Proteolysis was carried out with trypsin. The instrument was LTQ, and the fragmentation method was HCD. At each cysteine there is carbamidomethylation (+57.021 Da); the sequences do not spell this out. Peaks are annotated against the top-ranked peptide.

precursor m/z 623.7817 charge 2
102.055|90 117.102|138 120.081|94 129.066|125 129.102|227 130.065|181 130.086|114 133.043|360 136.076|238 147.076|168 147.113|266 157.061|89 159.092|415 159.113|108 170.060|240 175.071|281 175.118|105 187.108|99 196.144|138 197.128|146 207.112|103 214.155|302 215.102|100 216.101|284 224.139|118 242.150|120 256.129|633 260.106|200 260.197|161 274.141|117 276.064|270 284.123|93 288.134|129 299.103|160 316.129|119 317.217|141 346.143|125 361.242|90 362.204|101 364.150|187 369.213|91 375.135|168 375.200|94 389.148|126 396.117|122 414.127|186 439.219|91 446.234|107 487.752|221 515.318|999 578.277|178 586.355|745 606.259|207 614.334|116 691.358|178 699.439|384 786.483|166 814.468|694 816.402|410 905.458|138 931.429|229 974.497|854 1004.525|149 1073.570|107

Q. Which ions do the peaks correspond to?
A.
102.055	E immonium
129.102	y1-H2O
130.086	y1-NH3
133.043	C(cam) immonium
147.113	y1
159.092	W immonium
187.108	y2-NH3
288.134	a2
316.129	b2
375.200	y4
446.234	y5
816.402	y8
931.429	y9

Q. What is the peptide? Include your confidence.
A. WEDPICANGGK
Conf.: 0.99
Other possibilities: n/a
Probable second peptide in the scan: SSVCDIAPTGLK, 2+, precursor 624.32. Ions: b2 175.071, y2 260.197, b3 274.141, y3 317.217, y5 515.318, y6 586.355, y7 699.439, y8 814.468, y9 974.497, y10 1073.570